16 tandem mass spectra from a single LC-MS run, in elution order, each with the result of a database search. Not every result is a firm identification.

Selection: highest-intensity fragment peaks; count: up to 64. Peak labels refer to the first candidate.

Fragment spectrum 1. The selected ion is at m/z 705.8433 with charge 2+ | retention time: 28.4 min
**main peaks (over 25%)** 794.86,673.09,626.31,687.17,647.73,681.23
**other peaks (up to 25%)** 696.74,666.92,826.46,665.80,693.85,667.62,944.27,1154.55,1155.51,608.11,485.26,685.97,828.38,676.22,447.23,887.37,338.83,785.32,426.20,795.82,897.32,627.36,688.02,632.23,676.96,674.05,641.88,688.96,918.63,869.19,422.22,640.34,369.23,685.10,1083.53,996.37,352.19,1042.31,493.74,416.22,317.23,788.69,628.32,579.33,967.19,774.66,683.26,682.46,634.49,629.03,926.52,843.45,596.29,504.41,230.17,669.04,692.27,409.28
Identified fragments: 626.31 -> y6+; 687.17 -> b5-H3PO4+; 696.74 -> p-H2O++; 944.27 -> b8-H3PO4+; 485.26 -> b3-H3PO4+; 828.38 -> y8+; 887.37 -> b7-H3PO4+; 785.32 -> b5+; 426.20 -> y4+; 897.32 -> y9-H3PO4+; 627.36 -> y6+ iso1; 688.02 -> b5-H3PO4+ iso1; 369.23 -> y3+; 996.37 -> y10-H3PO4+; 352.19 -> y3-NH3+; 1042.31 -> b8+; 416.22 -> b2+; 317.23 -> b1+; 409.28 -> y4-NH3+
Plausible peptides: {"[+229.1629]-SVS[+79.9663]SDSLGPPR": "strong, 95%"}
Mods: a TMT 6/10/11-plex tag on the N-terminus and phosphorylation on S3; Precursor error: -2.4 ppm; Intensity explained: 31%; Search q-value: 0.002; Source protein: Calmodulin-regulated spectrin-associated protein 3 (CAMSAP3, Q9P1Y5); Species: Homo sapiens; Neutral mass: 1409.672 Da; Residues whose order the peaks leave open: S4-D5, S6-L7, P9-R11

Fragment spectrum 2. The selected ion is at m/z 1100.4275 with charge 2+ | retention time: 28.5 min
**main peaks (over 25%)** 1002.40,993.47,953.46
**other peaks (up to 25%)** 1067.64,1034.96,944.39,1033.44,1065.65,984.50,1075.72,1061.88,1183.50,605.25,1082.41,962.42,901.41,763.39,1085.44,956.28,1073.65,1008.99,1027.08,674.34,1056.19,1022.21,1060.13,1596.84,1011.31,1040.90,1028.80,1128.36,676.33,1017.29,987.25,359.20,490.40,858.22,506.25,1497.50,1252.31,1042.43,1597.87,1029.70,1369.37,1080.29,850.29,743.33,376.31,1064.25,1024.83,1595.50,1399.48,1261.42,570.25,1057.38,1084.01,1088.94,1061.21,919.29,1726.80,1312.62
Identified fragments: 1183.50 -> b7+; 605.25 -> b3+; 763.39 -> y5+; 1085.44 -> b7-H3PO4+; 956.28 -> b6-H3PO4+; 674.34 -> b4-H3PO4+; 1497.50 -> y11-H3PO4+
Plausible peptides: {"[+229.1629]-EFVS[+79.9663]S[+79.9663]DES[+79.9663]SSGENK[+229.1629]": "moderate, 80%", "[+229.1629]-EFVS[+79.9663]S[+79.9663]DESS[+79.9663]SGENK[+229.1629]": "very weak, 5%"}
Localization is not certain.
Source protein: FACT complex subunit SSRP1 (SSRP1, Q08945); Species: Homo sapiens; Neutral mass: 2198.840 Da

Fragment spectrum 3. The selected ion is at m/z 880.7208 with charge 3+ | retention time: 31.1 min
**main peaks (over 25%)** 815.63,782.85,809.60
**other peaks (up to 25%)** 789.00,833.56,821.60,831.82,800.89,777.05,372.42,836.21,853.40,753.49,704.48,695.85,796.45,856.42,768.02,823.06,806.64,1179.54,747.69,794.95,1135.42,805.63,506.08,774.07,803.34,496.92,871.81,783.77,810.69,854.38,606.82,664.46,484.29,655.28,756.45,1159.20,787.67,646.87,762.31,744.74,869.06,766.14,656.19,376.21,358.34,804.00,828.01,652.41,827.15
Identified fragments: 372.42 -> b2++; 753.49 -> b8++; 704.48 -> b8-H3PO4++; 695.85 -> b7++; 747.69 -> b9-H3PO4++
Plausible peptides: {"[+229.1629]-RK[+229.1629]PS[+79.9663]TS[+79.9663]DDSDS[+79.9663]NFEK[+229.1629]": "weak, 40%", "[+229.1629]-RK[+229.1629]PST[+79.9663]S[+79.9663]DDSDS[+79.9663]NFEK[+229.1629]": "very weak, 15%", "[+229.1629]-RK[+229.1629]PS[+79.9663]TS[+79.9663]DDS[+79.9663]DSNFEK[+229.1629]": "very weak, 10%", "[+229.1629]-RK[+229.1629]PS[+79.9663]T[+79.9663]SDDSDS[+79.9663]NFEK[+229.1629]": "very weak, 10%"}
Localization is not certain.
Neutral mass: 2639.141 Da

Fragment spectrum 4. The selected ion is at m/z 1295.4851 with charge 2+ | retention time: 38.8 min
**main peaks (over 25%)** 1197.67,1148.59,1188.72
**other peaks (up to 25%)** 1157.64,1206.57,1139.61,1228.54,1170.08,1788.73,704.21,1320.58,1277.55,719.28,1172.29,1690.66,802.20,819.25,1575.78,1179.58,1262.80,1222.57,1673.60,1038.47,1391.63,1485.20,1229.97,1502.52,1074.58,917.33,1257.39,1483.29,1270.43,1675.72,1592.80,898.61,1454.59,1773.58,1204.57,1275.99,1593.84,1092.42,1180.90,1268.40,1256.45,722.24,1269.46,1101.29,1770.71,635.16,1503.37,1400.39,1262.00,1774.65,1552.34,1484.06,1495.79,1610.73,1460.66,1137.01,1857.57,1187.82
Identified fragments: 1188.72 -> b8-NH3+; 1788.73 -> b13+; 704.21 -> y6-H3PO4+; 1320.58 -> b9+; 719.28 -> b5+; 1172.29 -> y10-H3PO4+; 1690.66 -> b13-H3PO4+; 802.20 -> y6+; 819.25 -> y7-H3PO4+; 1575.78 -> b12-H3PO4+; 1222.57 -> b9-H3PO4+; 1673.60 -> b12+; 1038.47 -> b7+; 1391.63 -> b10+; 1773.58 -> y14-H3PO4+; 1101.29 -> y9-H3PO4+; 1774.65 -> y14-H3PO4+ iso1; 1460.66 -> b11-H3PO4+; 1857.57 -> b14-H3PO4+
Plausible peptides: {"[+229.1629]-LSSSDRYS[+79.9663]DAS[+79.9663]DDS[+79.9663]FSEPR": "weak, 50%", "[+229.1629]-LSSSDRYS[+79.9663]DAS[+79.9663]DDSFS[+79.9663]EPR": "very weak, 30%"}
Localization is not certain.
Neutral mass: 2588.956 Da

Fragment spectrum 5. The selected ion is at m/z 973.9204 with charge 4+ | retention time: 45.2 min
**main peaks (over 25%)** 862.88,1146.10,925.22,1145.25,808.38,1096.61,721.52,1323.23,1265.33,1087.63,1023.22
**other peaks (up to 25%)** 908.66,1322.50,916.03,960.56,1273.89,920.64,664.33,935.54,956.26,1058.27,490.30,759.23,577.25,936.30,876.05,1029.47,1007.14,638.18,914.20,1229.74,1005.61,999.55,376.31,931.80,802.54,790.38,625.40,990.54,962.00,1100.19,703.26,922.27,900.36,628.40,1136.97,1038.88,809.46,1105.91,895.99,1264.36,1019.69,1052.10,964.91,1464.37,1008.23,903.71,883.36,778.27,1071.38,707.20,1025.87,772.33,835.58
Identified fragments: 862.88 -> y25-H3PO4+++; 1145.25 -> b21++ or b22-H3PO4++; 808.38 -> y6+; 1096.61 -> b21-H3PO4++; 721.52 -> y5+; 1265.33 -> b24++; 1322.50 -> b25++ or b26-H3PO4++; 664.33 -> y4+; 490.30 -> y2+; 577.25 -> y3+; 1229.74 -> b23++; 376.31 -> y1+; 802.54 -> y15++; 790.38 -> y6-H2O+; 625.40 -> y11++; 703.26 -> y5-H2O+; 809.46 -> y6+ iso1; 1464.37 -> b28++; 778.27 -> y23-H3PO4+++
Plausible peptides: {"[+229.1629]-AGSSASS[+79.9663]PPSAS[+79.9663]SS[+79.9663]PHPSAAVPAADPADSASGSSNK[+229.1629]": "very weak, 15%", "[+229.1629]-AGSSASS[+79.9663]PPSASS[+79.9663]S[+79.9663]PHPSAAVPAADPADSASGSSNK[+229.1629]": "very weak, 15%", "[+229.1629]-AGS[+79.9663]SASSPPSAS[+79.9663]SS[+79.9663]PHPSAAVPAADPADSASGSSNK[+229.1629]": "very weak, 5%", "[+229.1629]-AGS[+79.9663]SASSPPSASS[+79.9663]S[+79.9663]PHPSAAVPAADPADSASGSSNK[+229.1629]": "very weak, 5%"}
Localization is not certain.
Neutral mass: 3891.652 Da

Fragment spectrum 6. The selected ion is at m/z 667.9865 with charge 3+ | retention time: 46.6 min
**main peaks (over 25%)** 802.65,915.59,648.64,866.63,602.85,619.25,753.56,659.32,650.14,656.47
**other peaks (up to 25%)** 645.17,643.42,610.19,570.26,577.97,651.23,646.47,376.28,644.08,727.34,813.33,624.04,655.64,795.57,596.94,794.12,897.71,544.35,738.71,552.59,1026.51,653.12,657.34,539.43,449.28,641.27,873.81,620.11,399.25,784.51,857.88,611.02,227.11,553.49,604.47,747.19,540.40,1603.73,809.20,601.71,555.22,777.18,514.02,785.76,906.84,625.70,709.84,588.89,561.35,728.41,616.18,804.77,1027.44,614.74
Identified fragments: 802.65 -> b13++; 915.59 -> b15++; 866.63 -> b15-H3PO4++; 753.56 -> b13-H3PO4++; 656.47 -> b4+; 727.34 -> b5+; 596.94 -> b10-H3PO4++; 897.71 -> b7+; 544.35 -> y10-H2O++; 1026.51 -> b8+; 657.34 -> b4+ iso1; 399.25 -> y4+; 784.51 -> b6+; 1603.73 -> b13+; 809.20 -> y8+; 514.02 -> b8++; 709.84 -> b11++; 728.41 -> b5+ iso1; 1027.44 -> b8+ iso1
Plausible peptides: {"[+229.1629]-LQQGAGLES[+79.9663]PQGQPEPG": "strong, 90%"}
Mods: a TMT 6/10/11-plex tag on the N-terminus and phosphorylation on S9; Precursor error: -1.5 ppm; Intensity explained: 40%; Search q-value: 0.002; Source protein: Coiled-coil domain-containing protein 86 (CCDC86, Q9H6F5); Species: Homo sapiens; Neutral mass: 2000.938 Da; Specificity: one end was not made by the enzyme; Residues whose order the peaks leave open: L1-G4, P10-Q11, G12-Q13, P14-E15, P16-G17

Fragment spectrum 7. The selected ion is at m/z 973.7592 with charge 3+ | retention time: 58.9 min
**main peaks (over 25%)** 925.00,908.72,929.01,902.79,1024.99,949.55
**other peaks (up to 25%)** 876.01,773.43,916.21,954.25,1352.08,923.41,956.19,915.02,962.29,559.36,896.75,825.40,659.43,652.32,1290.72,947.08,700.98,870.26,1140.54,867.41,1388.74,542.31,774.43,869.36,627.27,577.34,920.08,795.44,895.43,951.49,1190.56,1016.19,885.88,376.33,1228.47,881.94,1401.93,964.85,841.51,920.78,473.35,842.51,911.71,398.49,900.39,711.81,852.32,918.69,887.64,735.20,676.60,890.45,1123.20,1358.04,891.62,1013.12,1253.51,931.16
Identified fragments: 925.00 -> b14-H2O++; 1024.99 -> b16-H3PO4++; 949.55 -> b6-H2O+; 773.43 -> y5+; 923.41 -> y6-NH3+; 559.36 -> y3-H2O+; 659.43 -> y4-NH3+; 700.98 -> y10++; 542.31 -> b3-H3PO4+; 774.43 -> y5+ iso1; 869.36 -> b6-H3PO4+; 577.34 -> y3+; 376.33 -> y1+; 841.51 -> b13-H3PO4++; 852.32 -> b5+; 890.45 -> b13++; 1123.20 -> b18-H3PO4++; 1253.51 -> b9+
Plausible peptides: {"[+229.1629]-RSS[+79.9663]PDDGNDVS[+79.9663]PYSLS[+79.9663]PVSNK[+229.1629]": "moderate, 70%", "[+229.1629]-RS[+79.9663]SPDDGNDVS[+79.9663]PYSLS[+79.9663]PVSNK[+229.1629]": "very weak, 20%", "[+229.1629]-RSS[+79.9663]PDDGNDVS[+79.9663]PYS[+79.9663]LSPVSNK[+229.1629]": "very weak, 5%"}
Localization is not certain.
Source protein: Fizzy-related protein homolog (FZR1, Q9UM11); Species: Homo sapiens; Neutral mass: 2918.256 Da

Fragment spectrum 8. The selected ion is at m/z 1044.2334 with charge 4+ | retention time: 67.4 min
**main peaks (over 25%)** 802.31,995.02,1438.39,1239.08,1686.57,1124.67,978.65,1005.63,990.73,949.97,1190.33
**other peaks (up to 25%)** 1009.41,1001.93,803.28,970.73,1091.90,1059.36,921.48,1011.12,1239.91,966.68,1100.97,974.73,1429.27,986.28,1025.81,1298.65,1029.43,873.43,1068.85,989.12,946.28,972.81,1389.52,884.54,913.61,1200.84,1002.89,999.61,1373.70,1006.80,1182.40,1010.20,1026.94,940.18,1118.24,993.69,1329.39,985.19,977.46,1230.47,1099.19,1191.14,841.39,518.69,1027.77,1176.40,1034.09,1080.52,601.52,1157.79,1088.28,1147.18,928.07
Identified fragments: 802.31 -> y8+; 1438.39 -> b26++; 1686.57 -> b32++; 990.73 -> y30-H3PO4+++; 949.97 -> y18++; 1009.41 -> b9+; 803.28 -> y8+ iso1; 1059.36 -> y11+; 921.48 -> y17++; 1429.27 -> b26-H2O++; 1298.65 -> y14+; 873.43 -> y9+; 989.12 -> b20-H3PO4++; 1373.70 -> b25++; 841.39 -> b7+; 601.52 -> y13++; 1088.28 -> b10-H2O+
Plausible peptides: {"[+229.1629]-VGPADDGPAPS[+79.9663]GEEEGEGGGEAGGK[+229.1629]EPAADAAPGPSAAFR as its M+1 isotope": "strong, 90%"}
Mods: a TMT 6/10/11-plex tag on the N-terminus, phosphorylation on S11 and a TMT 6/10/11-plex tag on K25; Intensity explained: 38%; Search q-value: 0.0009; Source protein: General transcription factor 3C polypeptide 4 (GTF3C4, Q9UKN8); Species: Homo sapiens; Neutral mass: 4172.904 Da (M+1 peak); Residues whose order the peaks leave open: V1-G7, P8-A9, P10-A22, G24-K25, D30-A31, P33-R40

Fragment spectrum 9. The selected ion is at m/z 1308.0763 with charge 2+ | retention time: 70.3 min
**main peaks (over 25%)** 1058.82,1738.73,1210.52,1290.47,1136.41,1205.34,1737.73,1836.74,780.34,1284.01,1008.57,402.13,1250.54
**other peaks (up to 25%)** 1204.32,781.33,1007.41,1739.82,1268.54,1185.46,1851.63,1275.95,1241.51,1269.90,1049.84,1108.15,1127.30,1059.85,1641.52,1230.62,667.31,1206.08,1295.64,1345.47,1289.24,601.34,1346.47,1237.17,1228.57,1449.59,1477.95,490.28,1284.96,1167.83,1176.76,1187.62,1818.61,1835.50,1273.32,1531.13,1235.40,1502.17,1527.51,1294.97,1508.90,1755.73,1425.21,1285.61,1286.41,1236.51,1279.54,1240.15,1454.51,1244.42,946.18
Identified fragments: 1058.82 -> y18++; 1738.73 -> b14+ or y14+; 1136.41 -> b19-H3PO4++; 1737.73 -> y15-H3PO4+; 780.34 -> b6+; 402.13 -> b2+; 1204.32 -> y10-H3PO4+; 781.33 -> b6+ iso1; 1007.41 -> a9+; 667.31 -> b5+; 1295.64 -> b11-H2O+; 490.28 -> y4+; 1818.61 -> y15-NH3+; 1835.50 -> y15+
Plausible peptides: {"[+229.1629]-TAPPALPTGYDS[+79.9663]EEEEESRPM": "weak, 40%", "[+229.1629]-TAPPALPT[+79.9663]GYDSEEEEESRPM": "very weak, 25%"}
Localization is not certain.
Neutral mass: 2614.138 Da

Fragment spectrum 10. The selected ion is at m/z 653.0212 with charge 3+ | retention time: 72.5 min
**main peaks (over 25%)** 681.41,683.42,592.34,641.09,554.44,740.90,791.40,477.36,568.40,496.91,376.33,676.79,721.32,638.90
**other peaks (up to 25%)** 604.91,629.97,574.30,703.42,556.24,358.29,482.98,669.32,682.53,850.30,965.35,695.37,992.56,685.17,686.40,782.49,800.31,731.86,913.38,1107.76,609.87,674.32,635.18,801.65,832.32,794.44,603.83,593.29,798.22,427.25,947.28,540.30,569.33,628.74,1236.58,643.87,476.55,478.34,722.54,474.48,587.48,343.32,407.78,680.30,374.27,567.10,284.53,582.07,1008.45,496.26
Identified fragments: 681.41 -> b4+; 683.42 -> b10++; 592.34 -> y3+; 554.44 -> b8++; 740.90 -> b11++; 791.40 -> b12++; 477.36 -> y2+; 568.40 -> b3+; 496.91 -> b7++; 376.33 -> y1+; 721.32 -> y4+; 638.90 -> y9++; 629.97 -> y9-H2O++; 574.30 -> y3-H2O+; 703.42 -> y4-H2O+; 358.29 -> b1+ or y1-H2O+; 682.53 -> b4+ iso1; 850.30 -> y5+; 965.35 -> y6+; 695.37 -> y10++; 992.56 -> b7+; 782.49 -> b12-H2O++; 800.31 -> y12++; 731.86 -> b11-H2O++; 1107.76 -> b8+; 609.87 -> b9-H2O++; 674.32 -> b10-H2O++; 794.44 -> b5+; 593.29 -> y3+ iso1; 427.25 -> a2+; 540.30 -> a3+; 569.33 -> b3+ iso1; 1236.58 -> b9+; 478.34 -> y2+ iso1
Plausible peptides: {"[+229.1629]-QPLLLS[-18.0106]EDEEDTK[+229.1629]": "moderate, 80%", "[+229.1629]-QPLLLSE[-18.0106]DEEDTK[+229.1629]": "very weak, 10%"}
Localization is not certain.
Neutral mass: 1956.042 Da

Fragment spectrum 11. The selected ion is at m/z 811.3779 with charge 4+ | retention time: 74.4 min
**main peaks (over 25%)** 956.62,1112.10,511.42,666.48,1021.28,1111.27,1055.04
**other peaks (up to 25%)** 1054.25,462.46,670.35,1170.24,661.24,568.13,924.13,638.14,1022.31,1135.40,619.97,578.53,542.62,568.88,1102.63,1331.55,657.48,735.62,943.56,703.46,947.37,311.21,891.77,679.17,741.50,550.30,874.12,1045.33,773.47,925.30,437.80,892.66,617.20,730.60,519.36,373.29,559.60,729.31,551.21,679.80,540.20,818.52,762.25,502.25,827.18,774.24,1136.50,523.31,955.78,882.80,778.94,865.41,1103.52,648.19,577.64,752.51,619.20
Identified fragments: 956.62 -> b16++; 511.42 -> y9++; 666.48 -> y12++; 1021.28 -> y9+; 1111.27 -> b20-H3PO4++ or b19++; 1054.25 -> b18++; 462.46 -> y9-H3PO4++ or y8++; 568.13 -> y10++; 924.13 -> y8+; 1022.31 -> y9+ iso1; 1135.40 -> y10+; 1331.55 -> y12+; 943.56 -> y17++; 550.30 -> b4-H3PO4+; 925.30 -> y8+ iso1; 617.20 -> y12-H3PO4++; 519.36 -> y10-H3PO4++; 729.31 -> y7-H3PO4+; 540.20 -> y4+; 827.18 -> y7+; 778.94 -> b14-H3PO4++; 648.19 -> b4+
Plausible peptides: {"[+229.1629]-HGGS[+79.9663]PQ[+0.9840]PLATTPLSQEPVNPPSEASPT[+79.9663]R": "moderate, 80%"}
Neutral mass: 3241.482 Da

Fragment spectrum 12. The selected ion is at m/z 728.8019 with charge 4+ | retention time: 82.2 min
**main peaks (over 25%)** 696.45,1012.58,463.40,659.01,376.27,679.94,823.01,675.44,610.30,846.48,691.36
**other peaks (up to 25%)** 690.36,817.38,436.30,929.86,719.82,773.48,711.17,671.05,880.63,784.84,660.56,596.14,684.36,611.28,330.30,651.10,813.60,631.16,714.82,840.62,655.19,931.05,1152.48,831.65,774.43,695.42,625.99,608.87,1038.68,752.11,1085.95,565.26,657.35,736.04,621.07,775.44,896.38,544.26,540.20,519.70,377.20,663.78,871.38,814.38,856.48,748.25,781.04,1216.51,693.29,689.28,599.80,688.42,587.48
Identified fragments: 463.40 -> y2+; 376.27 -> y1+; 823.01 -> b11++; 675.44 -> y10-H2O++; 610.30 -> y3+; 929.86 -> b13++; 773.48 -> b10++; 711.17 -> b4+; 880.63 -> b12++ or b13-H3PO4++; 684.36 -> y10++; 611.28 -> y3+ iso1; 831.65 -> b12-H3PO4++; 544.26 -> b3+; 377.20 -> y1+ iso1; 871.38 -> b12-H2O++; 1216.51 -> b18-H2O++; 693.29 -> b4-H2O+
Plausible peptides: {"[+229.1629]-GQES[+79.9663]S[+79.9663]S[+79.9663]DQEQVDVESIDFSK[+229.1629]": "moderate, 80%"}
Neutral mass: 2911.178 Da

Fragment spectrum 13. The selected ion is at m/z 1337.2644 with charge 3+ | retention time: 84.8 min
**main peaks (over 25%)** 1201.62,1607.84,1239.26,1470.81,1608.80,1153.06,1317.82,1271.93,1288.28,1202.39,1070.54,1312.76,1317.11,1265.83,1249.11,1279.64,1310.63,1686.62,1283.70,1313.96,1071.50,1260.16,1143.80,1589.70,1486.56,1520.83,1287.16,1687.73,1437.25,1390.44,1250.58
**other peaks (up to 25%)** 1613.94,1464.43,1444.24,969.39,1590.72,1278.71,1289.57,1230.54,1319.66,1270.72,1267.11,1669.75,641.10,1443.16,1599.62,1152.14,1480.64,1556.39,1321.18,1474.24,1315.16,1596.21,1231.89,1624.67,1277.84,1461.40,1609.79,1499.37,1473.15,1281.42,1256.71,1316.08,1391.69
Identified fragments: 1201.62 -> y22++; 1607.84 -> b13+; 1608.80 -> b13+ iso1; 1153.06 -> y21++; 1070.54 -> b8+; 1265.83 -> y23++; 1686.62 -> y15+; 1071.50 -> b8+ iso1; 1260.16 -> y24-H3PO4++; 1589.70 -> b13-H2O+; 1486.56 -> y13+; 1520.83 -> y28++; 1687.73 -> y15+ iso1; 969.39 -> b7+; 1590.72 -> b13-H2O+ iso1; 1278.71 -> b10-NH3+; 1230.54 -> y11-H2O+; 1319.66 -> y12+; 1599.62 -> y14+; 1556.39 -> y29++; 1461.40 -> b26-H3PO4++ or y27-H2O++; 1256.71 -> y23-H2O++
Plausible peptides: {"[+229.1629]-IEEAPEATPQPSQPGPSS[+79.9663]PISLS[+79.9663]AEEENAEGEVSR as its M+1 isotope": "very weak, 30%", "[+229.1629]-IEEAPEATPQPSQPGPSS[+79.9663]PISLSAEEENAEGEVS[+79.9663]R as its M+1 isotope": "very weak, 20%", "[+229.1629]-IEEAPEATPQPSQPGPS[+79.9663]SPISLS[+79.9663]AEEENAEGEVSR as its M+1 isotope": "very weak, 10%", "[+229.1629]-IEEAPEATPQPSQPGPSS[+79.9663]PIS[+79.9663]LSAEEENAEGEVSR as its M+1 isotope": "very weak, 5%"}
Localization is not certain.
Neutral mass: 4008.771 Da (M+1 peak)

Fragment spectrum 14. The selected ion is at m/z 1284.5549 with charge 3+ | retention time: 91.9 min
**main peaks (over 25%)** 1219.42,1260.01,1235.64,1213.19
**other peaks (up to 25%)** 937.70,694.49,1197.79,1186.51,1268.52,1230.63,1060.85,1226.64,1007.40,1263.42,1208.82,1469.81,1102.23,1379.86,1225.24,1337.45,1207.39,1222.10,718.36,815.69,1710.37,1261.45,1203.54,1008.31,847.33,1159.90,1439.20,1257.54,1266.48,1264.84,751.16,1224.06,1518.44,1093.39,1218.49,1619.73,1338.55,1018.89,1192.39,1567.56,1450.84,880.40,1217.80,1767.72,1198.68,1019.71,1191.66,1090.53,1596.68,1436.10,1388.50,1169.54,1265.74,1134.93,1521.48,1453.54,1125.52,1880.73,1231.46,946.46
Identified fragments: 937.70 -> b14++; 694.49 -> b10++ or b4-NH3+; 1060.85 -> b16-H3PO4++; 718.36 -> y5+; 847.33 -> y6+; 1257.54 -> b18++; 1093.39 -> y8+; 1018.89 -> b15++; 1125.52 -> b8+; 946.46 -> y7+
Plausible peptides: {"[+229.1629]-VREPGEVEFDIEEDYT[+79.9663]T[+79.9663]DEDM[+15.9949]VEGVEGK[+229.1629] as its M+1 isotope": "strong, 85%", "[+229.1629]-VREPGEVEFDIEEDY[+79.9663]T[+79.9663]TDEDM[+15.9949]VEGVEGK[+229.1629] as its M+1 isotope": "very weak, 10%", "[+229.1629]-VREPGEVEFDIEEDY[+79.9663]TT[+79.9663]DEDM[+15.9949]VEGVEGK[+229.1629] as its M+1 isotope": "very weak, 5%"}
Localization is not certain.
Mods: a TMT 6/10/11-plex tag on the N-terminus, phosphorylation on T16, phosphorylation on T17, oxidation on M21 and a TMT 6/10/11-plex tag on K28; Intensity explained: 13%; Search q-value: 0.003; Source protein: Histone lysine demethylase PHF8 (PHF8, Q9UPP1); Species: Homo sapiens; Neutral mass: 3850.643 Da (M+1 peak); Residues whose order the peaks leave open: V1-E8, F9-D14, T16-D18, E19-D20, G24-K28

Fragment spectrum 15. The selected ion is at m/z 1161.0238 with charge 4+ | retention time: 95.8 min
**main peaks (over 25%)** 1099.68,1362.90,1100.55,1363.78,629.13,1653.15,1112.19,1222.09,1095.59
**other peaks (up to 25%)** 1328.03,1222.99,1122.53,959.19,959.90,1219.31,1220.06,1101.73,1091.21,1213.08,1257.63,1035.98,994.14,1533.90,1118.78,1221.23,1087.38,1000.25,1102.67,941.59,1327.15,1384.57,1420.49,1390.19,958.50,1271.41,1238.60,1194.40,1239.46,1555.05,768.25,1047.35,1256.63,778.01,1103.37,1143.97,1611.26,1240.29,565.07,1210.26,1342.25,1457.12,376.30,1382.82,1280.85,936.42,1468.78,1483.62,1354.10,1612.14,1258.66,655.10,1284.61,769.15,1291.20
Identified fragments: 1099.68 -> b16++; 1362.90 -> b22++; 1653.15 -> b28-H3PO4++; 1222.09 -> y22++; 959.19 -> y16++; 1219.31 -> b19++; 1213.08 -> y22-H2O++; 1035.98 -> b15++; 1000.25 -> b14++; 1327.15 -> b21++; 1238.60 -> y10+; 1555.05 -> b26++; 768.25 -> y6+; 1611.26 -> b27++; 565.07 -> b6++; 1210.26 -> b19-H2O++; 1468.78 -> b24++; 655.10 -> y5+
Plausible peptides: {"[+229.1629]-K[+229.1629]EPDAEPAEGEEEEAQPAATDAPN[+0.9840]GDLT[+79.9663]PEMILSMM[+15.9949]DR as its M+1 isotope": "weak, 45%", "[+229.1629]-K[+229.1629]EPDAEPAEGEEEEAQPAATDAPNGDLT[+79.9663]PEMILSM[+15.9949]MDR as its M+2 isotope": "very weak, 20%", "[+229.1629]-K[+229.1629]EPDAEPAEGEEEEAQPAATDAPNGDLT[+79.9663]PEMILSMM[+15.9949]DR as its M+2 isotope": "very weak, 20%"}
Source protein: Transcriptional repressor CTCF (CTCF, P49711); Species: Homo sapiens; Neutral mass: 4640.066 Da (M+1 peak)

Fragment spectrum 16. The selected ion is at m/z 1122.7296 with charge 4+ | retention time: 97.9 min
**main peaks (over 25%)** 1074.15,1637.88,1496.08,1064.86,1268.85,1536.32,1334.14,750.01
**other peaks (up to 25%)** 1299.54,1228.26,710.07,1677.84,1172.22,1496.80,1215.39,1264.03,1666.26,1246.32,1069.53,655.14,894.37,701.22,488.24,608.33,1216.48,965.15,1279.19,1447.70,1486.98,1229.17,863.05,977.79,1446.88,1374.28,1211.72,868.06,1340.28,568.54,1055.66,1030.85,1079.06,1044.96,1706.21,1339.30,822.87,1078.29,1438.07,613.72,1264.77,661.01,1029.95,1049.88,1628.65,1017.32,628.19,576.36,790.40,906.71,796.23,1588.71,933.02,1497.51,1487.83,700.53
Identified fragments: 1074.15 -> y19++; 1496.08 -> b26++; 750.01 -> y13++; 1299.54 -> b23++; 1228.26 -> b21++; 1172.22 -> y21++; 1215.39 -> y11+; 1264.03 -> b22++; 655.14 -> y5+; 894.37 -> y8+; 488.24 -> y4+; 608.33 -> y11++; 1216.48 -> y11+ iso1; 863.05 -> y15++; 1446.88 -> b26-H3PO4++; 868.06 -> b15-H3PO4++; 613.72 -> b9++; 1029.95 -> b17++; 1017.32 -> y18++; 628.19 -> y6-H3PO4+; 790.40 -> b13++; 1588.71 -> b28-H3PO4++; 933.02 -> y17-H3PO4++
Plausible peptides: {"[+229.1629]-QSHFPETLGPPSASS[+79.9663]PESPVLAAS[+79.9663]PEPWGPS[+79.9663]PAAS[+79.9663]PESR": "very weak, 30%", "[+229.1629]-QSHFPETLGPPSASS[+79.9663]PES[+79.9663]PVLAASPEPWGPS[+79.9663]PAAS[+79.9663]PESR": "very weak, 15%", "[+229.1629]-QS[+79.9663]HFPETLGPPSASSPESPVLAAS[+79.9663]PEPWGPS[+79.9663]PAAS[+79.9663]PESR": "very weak, 10%", "[+229.1629]-QSHFPETLGPPSAS[+79.9663]SPESPVLAAS[+79.9663]PEPWGPS[+79.9663]PAAS[+79.9663]PESR": "very weak, 10%"}
Localization is not certain.
Neutral mass: 4486.889 Da

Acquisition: Organism(s): Homo sapiens. Nuclear/cytosolic fractionation; LysC/trypsin digestion, TMT labelling and pooling, Fe-NTA phosphopeptide enrichment, high-pH reversed-phase fractionation (6 fractions); nanoLC on Accucore150 C18, Orbitrap Fusion Lumos, SPS-MS3 TMT. Conditions of this sample: strain: HEK293T; material: cells; extract: phosphopeptide enrichment (Fe-NTA); fraction: 3. Digestion enzyme: trypsin. Precursors were fragmented using CID; instrument: Orbitrap Fusion Lumos. The fragment scans are low resolution (about ±0.5 m/z).